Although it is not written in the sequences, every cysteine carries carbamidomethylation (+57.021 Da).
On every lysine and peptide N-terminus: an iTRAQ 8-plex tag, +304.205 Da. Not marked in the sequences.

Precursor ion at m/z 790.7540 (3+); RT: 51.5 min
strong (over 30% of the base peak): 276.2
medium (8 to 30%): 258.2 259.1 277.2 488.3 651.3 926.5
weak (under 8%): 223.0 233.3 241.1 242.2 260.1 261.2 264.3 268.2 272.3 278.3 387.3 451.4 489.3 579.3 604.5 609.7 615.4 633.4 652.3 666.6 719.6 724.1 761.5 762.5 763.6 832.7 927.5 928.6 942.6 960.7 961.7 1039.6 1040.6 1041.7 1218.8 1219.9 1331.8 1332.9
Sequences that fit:
1. SLVDLQEELLFQYPDTR, probability 99%
Modifications: only the fixed ones
Formula: C100[13C]7H168N25[15N]O34
Precursor mass error: -0.8 ppm
Explained intensity: 77%
Backbone bonds with an ion: 8 of 16
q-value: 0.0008
Protein: Protein AATF (Aatf, Q9QYW0)
Residues the ladder does not order: S1-V3, D4-L5, E7-L9, F11-Q12, P14-D15, T16-R17
Marked peaks:
276.2,y2
488.3,y4
651.3,y5
926.5,y7
1039.6,y8
604.5,b3
832.7,b5
960.7,b6
1331.8,b9
666.6,b9++
258.2,y2-H2O
259.1,y2-NH3
762.5,y6-NH3
489.3,y4 isotope
652.3,y5 isotope
763.6,y6-NH3 isotope
927.5,y7 isotope
961.7,b6 isotope
1040.6,y8 isotope
1332.9,b9 isotope

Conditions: Sample origin: Rattus rattus. The sample: material: INS-1E insulinoma cells; strain: INS-1E. Protease: trypsin. Instrument used: LTQ Orbitrap Velos. Fragmentation used: CID. Expect fragment mass errors of up to 0.5 m/z.